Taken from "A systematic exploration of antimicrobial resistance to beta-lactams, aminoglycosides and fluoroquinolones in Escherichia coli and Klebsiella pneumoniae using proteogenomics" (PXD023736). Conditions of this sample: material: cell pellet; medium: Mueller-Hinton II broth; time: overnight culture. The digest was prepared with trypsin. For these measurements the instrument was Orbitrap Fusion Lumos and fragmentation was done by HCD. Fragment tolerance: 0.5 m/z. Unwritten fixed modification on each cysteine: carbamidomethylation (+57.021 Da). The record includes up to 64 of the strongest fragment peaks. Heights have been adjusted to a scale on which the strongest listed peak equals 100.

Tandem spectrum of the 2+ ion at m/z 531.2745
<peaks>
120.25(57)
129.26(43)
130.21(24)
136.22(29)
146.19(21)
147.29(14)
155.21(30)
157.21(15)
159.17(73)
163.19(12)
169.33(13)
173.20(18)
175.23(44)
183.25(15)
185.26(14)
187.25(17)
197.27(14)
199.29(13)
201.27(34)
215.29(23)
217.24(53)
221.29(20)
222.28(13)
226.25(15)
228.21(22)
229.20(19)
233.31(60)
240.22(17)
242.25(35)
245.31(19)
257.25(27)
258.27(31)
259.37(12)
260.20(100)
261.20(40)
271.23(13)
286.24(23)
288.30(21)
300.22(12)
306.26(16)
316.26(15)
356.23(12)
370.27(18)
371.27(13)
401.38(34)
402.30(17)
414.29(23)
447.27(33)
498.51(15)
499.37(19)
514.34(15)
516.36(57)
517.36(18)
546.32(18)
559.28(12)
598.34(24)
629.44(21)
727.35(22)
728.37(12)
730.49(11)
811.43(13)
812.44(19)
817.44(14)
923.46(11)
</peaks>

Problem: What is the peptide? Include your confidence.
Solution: FIWVQQPGS
Confidence in the match: 98%
Also possible: none found

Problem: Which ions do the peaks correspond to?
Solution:
* 159.17 = imm. W
* 163.19 = y2
* 233.31 = a2
* 260.20 = y3
* 447.27 = b3
* 516.36 = y5
* 517.36 = y5 iso1
* 546.32 = b4
* 598.34 = y6-NH3

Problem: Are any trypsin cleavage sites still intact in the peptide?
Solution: No missed sites.

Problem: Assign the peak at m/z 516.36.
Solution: You are looking at y5 at m/z 516.36, which corresponds to the last 5 residues (QQPGS), charge 1+.

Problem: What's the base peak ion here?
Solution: It is y3 at m/z 260.20: the last 3 residues (PGS), charge 1+.